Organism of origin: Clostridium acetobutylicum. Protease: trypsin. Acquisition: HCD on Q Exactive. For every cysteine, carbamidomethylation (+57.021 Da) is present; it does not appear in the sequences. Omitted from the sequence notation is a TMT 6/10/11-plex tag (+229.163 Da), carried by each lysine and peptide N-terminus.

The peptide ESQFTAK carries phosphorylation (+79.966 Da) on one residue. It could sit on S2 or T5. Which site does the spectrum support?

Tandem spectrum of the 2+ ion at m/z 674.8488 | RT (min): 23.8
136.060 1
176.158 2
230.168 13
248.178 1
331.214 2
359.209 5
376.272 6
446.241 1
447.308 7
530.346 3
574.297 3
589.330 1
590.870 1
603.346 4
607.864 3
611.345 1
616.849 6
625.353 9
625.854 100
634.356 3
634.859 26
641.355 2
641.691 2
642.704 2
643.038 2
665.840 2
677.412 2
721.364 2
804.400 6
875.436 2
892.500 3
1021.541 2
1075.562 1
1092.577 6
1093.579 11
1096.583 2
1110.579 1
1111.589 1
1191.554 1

The assignment to T5 agrees with b2 at 446.241, b3 at 574.297 and b4 at 721.364, while the assignment to S2 does not. The modification is placed on T5, which gives ESQFT(+79.97)AK.

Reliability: confident
Annotated peaks:
376.27: y1
447.31: y2
359.21: b1
446.24: b2
574.30: b3
721.36: b4
530.35: y3-98
677.41: y4-98
892.50: y6-98
804.40: b5-98
875.44: b6-98
331.21: a1
625.85: p-98^2+
665.84: p-18^2+
230.17: intact tag